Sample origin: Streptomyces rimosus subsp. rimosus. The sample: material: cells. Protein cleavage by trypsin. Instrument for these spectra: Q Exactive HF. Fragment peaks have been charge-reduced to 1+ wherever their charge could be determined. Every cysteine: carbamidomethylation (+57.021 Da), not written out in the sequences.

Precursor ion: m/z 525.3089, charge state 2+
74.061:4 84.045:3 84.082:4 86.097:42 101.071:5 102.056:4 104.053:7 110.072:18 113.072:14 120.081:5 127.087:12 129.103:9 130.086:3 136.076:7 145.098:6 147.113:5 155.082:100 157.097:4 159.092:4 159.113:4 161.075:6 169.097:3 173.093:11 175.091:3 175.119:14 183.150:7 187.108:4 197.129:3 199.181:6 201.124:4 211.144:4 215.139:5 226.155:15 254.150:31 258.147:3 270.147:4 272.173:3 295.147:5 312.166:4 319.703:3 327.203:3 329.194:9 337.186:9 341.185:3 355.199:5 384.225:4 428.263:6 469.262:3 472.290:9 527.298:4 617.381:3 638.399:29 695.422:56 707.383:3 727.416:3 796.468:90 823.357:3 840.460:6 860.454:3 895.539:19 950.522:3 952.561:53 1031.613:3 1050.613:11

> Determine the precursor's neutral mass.
Using (m/z − 1.00728) × 2, the mass is 1048.603 Da.

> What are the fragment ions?
y1 175.119 | y2 272.173 | y3 329.194 | y4 428.263 | y6 638.399 | y6++ 319.703 | y7 695.422 | y8 796.468 | y9 895.539 | y10 952.561 | b2 155.082 | b3 254.150 | b4 355.199 | y3-NH3 312.166 | b4-H2O 337.186 | a2 127.087 | a3 226.155 | a4 327.203 | internal GV-CO 129.103 | internal GV 157.097 | internal PI-CO 183.150 | internal VT 201.124 | internal PI 211.144 | internal GVT 258.147 | imm(T) 74.061 | imm(L/I) 86.097

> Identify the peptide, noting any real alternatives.
PGVTGPIVGPR
Estimated probability: 99%

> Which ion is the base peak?
m/z 155.082 is due to b2, that is, the first 2 residues (PG), charge 1+.

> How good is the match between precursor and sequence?
Calculated m/z 525.3087 implies an error of +0.3 ppm.

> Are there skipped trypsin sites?
Zero missed sites.

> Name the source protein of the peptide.
General stress protein 69 (yhdN5, A0ABY3Z0L2), residues 279 to 289 (other genes whose proteins hold it: 1).